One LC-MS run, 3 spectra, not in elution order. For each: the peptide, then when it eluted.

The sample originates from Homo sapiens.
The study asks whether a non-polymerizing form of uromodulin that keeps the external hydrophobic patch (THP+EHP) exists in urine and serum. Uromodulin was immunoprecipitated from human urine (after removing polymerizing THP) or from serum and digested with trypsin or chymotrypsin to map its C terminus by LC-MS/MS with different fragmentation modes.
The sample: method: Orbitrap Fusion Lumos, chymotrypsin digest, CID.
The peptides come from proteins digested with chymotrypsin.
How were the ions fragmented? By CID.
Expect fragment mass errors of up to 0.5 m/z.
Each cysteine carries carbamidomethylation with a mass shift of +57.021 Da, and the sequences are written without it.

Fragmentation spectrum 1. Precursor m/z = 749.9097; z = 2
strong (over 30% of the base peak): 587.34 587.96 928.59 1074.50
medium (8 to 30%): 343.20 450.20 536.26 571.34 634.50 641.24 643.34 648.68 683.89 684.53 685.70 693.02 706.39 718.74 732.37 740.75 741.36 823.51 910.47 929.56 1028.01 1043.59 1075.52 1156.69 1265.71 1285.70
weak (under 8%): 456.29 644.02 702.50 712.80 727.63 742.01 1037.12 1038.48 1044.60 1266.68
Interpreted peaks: y8 = 928.59, y9 = 1043.59, b11 = 1265.71, b5 = 571.34, y8 isotope = 929.56, b3 = 343.20, y11-H2O++ = 634.50, y11++ = 643.34, parent-H2O++ = 740.75, y10 = 1156.69, y11 = 1285.70, y12-H2O++ = 683.89, b8 = 910.47, y12++ = 693.02, y9 isotope = 1044.60, b4 = 456.29, y6 = 702.50, b9 = 1038.48, b11 isotope = 1266.68
Suggested sequence: NVEIDPEIQKVKS [high]
tR = 39.2 min

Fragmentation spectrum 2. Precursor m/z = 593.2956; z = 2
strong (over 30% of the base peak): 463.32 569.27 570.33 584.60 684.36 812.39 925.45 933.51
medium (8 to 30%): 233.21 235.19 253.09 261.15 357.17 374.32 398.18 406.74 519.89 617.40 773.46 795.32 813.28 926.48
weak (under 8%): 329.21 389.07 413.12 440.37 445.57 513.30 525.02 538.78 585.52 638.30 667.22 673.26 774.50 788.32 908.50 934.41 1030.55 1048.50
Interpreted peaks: y7++ = 463.32, y4 = 569.27, y7 = 925.45, y6 = 812.39, parent-H2O++ = 584.60, b7 = 933.51, y4 isotope = 570.33, y5 = 684.36, a2 = 233.21, b2 = 261.15, y6++ = 406.74, b5 = 617.40, y8++ = 519.89, y2-H2O = 235.19, y7 isotope = 926.48, b6 = 773.46, b3 = 374.32, y2 = 253.09, y6-NH3 = 795.32, y6 isotope = 813.28, y3 = 413.12, b7 isotope = 934.41, y5-NH3 = 667.22, b8 = 1030.55, b6 isotope = 774.50, y7-NH3 = 908.50
Suggested sequence: FIIQDRCPH [high]
tR = 25.7 min

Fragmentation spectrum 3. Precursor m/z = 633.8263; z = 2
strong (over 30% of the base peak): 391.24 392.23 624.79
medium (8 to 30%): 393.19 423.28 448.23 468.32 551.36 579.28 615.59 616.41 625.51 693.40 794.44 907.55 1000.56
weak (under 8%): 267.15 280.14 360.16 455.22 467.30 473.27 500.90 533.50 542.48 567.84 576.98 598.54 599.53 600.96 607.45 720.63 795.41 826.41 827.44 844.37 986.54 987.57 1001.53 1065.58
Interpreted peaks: parent-H2O++ = 624.79, y7 = 794.44, y3 = 423.28, b11++ = 551.36, b10 = 1000.56, y8 = 907.55, y6 = 693.40, y5 = 579.28, y11++ = 576.98, y10 = 1065.58, b9-NH3 = 827.44, y11-H2O++ = 567.84, b5-H2O = 455.22, b9 = 844.37, y10++ = 533.50, b9-H2O = 826.41, y2 = 267.15, y7 isotope = 795.41, b4 = 360.16, b5 = 473.27, b10 isotope = 1001.53
Suggested sequence: NSGTLTNGVRTF [high]
tR = 38.4 min